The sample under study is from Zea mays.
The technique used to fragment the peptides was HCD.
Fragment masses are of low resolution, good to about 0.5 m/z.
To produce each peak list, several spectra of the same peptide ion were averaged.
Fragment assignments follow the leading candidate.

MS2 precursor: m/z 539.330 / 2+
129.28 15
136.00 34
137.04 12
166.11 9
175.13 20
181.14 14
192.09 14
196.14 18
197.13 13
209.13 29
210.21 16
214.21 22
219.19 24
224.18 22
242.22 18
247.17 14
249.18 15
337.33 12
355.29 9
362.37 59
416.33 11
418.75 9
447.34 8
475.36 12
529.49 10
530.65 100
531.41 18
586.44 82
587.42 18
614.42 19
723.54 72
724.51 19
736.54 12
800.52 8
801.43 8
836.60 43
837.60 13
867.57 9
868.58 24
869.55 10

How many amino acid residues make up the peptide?
Residue count: 9.

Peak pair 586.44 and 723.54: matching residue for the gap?
Subtraction gives 137.10, which matches the residue mass of histidine (H) (137.06).

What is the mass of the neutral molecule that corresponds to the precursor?
1076.645 Da = 2 × (m/z − 1.00728).

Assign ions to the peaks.
ion	m/z
y1 +R	175.13
y3 +LQ	416.33
y4 +L	529.49
y5 +G	586.44
y6 +H	723.54
y6++	362.37
y7 +I	836.60
b2 +QL	242.22
b3 +I	355.29
b2-H2O	224.18
b3-H2O	337.33
a2	214.21
b4-NH3 or y8++	475.36
prec-H2O++	530.65
y5 iso1	587.42
y6 iso1	724.51
y7 iso1	837.60

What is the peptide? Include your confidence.
1) QLIHGLLQR	99%